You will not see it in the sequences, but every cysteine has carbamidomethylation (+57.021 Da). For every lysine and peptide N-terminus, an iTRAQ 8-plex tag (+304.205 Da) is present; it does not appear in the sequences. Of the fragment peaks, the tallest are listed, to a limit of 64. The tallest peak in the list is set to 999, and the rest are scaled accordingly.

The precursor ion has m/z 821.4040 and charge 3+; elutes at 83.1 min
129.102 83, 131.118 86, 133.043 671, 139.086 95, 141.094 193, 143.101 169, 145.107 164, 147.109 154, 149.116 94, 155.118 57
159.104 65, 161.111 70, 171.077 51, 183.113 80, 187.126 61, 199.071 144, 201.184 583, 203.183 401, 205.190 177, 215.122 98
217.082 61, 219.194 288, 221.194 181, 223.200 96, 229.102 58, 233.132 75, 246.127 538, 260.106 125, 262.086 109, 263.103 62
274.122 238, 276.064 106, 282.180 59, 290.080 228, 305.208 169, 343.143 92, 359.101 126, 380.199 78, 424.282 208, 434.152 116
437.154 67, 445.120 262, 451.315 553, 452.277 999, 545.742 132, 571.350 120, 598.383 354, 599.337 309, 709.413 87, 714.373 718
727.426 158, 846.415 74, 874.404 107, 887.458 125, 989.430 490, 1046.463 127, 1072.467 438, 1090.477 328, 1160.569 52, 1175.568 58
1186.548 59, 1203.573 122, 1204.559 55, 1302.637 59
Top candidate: FFDCDTLVCLCEFK
Certainty: almost certain, 99%
Modifications: only the fixed ones
Elemental formula: C96[13C]14H168N24[15N]2O31S3
Calculated monoisotopic mass: 2461.1941 Da
Bond coverage: 10 of 13
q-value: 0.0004
Fragment annotation: 451.315 y1; 598.383 y2; 727.426 y3; 887.458 y4; 1160.569 y6; 452.277 b1; 714.373 b3; 874.404 b4; 989.430 b5; 1090.477 b6; 1302.637 b8; 709.413 y3-H2O; 1072.467 b6-H2O; 424.282 a1; 571.350 a2; 846.415 a4; 199.071 DT-H2O internal; 217.082 DT internal; 246.127 CL-CO internal; 260.106 VC internal; 262.086 CE-CO internal; 263.103 FD internal; 274.122 CL internal; 276.064 DC internal; 290.080 CE internal; 434.152 CLC internal; 437.154 CEF internal; 133.043 C(cam) immonium; 305.208 intact tag

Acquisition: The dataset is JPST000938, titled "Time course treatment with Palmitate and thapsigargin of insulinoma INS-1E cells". Sample origin: Rattus rattus. Experimental condition: material: INS-1E insulinoma cells; strain: INS-1E. enzyme=trypsin. Data were collected with HCD fragmentation on LTQ Orbitrap Velos.